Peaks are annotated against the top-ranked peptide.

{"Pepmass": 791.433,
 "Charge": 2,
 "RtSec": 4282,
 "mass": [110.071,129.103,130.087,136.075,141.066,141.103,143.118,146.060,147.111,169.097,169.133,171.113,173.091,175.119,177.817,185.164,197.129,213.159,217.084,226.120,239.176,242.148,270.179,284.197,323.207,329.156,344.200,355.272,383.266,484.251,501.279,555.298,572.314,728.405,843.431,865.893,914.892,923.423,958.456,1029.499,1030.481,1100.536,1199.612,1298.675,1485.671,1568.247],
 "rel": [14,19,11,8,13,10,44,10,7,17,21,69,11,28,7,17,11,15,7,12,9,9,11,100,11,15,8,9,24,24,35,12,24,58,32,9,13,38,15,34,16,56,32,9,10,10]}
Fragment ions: 175.12 (y1), 501.28 (y4), 572.31 (y5), 728.41 (y7), 843.43 (y8), 958.46 (y9), 1029.50 (y10), 1100.54 (y11), 1199.61 (y12), 1298.68 (y13), 171.11 (b2), 284.20 (b3), 383.27 (b4), 484.25 (y4-NH3), 143.12 (a2), 355.27 (a4), 141.10 (int AP-CO), 169.10 (int AP), 185.16 (int VL-CO), 213.16 (int VL), 226.12 (int PQ), 242.15 (int VAA), 270.18 (int VVA)
Top hit: AVLVVAADDGVAPQTR
How sure: 99%
Intensity explained: 70%; Cleavages seen: 11 of 15; Termini: one end was not made by the enzyme; Order not shown by the fragments: A1-V2, G10-V11, P13-T15

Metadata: The sample is from Haloferax volcanii. Experimental condition: material: cytoplasmic extract, nickel affinity eluate; extract: His6-tag co-affinity isolation, tryptic digest. Proteolytic enzyme: trypsin. Fragmentation by HCD; spectra measured on LTQ Orbitrap Velos.